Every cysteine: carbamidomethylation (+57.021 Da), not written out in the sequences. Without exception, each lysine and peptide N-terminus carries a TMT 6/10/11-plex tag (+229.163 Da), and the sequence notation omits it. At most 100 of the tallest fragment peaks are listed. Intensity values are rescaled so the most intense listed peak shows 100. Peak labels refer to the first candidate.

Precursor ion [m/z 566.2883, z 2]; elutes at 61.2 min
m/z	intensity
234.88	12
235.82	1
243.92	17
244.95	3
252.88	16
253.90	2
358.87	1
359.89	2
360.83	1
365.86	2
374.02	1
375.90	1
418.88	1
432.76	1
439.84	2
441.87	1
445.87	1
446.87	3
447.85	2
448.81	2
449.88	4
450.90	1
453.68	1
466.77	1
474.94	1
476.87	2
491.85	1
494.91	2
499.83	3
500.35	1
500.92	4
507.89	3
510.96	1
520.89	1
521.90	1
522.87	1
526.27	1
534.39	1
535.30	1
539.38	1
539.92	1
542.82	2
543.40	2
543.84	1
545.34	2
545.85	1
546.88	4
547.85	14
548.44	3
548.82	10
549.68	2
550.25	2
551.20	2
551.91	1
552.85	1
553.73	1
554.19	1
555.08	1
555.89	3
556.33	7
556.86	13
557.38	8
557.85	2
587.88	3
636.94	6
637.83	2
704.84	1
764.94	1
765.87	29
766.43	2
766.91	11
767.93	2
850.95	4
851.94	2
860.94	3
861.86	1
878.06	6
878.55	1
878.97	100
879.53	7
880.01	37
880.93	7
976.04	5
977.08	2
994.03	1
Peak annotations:
* 252.88 = y2 +PH
* 365.86 = y3 +L
* 494.91 = y4 +E
* 507.89 = b2 +MF
* 636.94 = b3 +E
* 765.87 = b4 +E
* 878.97 = b5 +L
* 976.04 = b6 +P
* 234.88 = y2-H2O
* 556.86 = prec-H2O²⁺
* 637.83 = b3 M+1
* 977.08 = b6 M+1
Best candidate: MFEELPH [possible]
Precursor neutral mass: 1130.562 Da

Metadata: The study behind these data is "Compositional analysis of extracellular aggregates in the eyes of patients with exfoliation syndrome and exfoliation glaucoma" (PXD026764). Organism: Homo sapiens. Lens capsule and aqueous humor from cataract surgery patients with exfoliation syndrome or exfoliation glaucoma were compared with cataract controls using TMT proteomics. The aim was to define the composition of exfoliation material and find biomarkers. Sample details: material: lens capsule; fraction: 17% acetonitrile elution step. Proteins were digested with trypsin. Fragment spectra were generated by CID and measured on Orbitrap Fusion. MS2 resolution: low (0.5 m/z tolerance).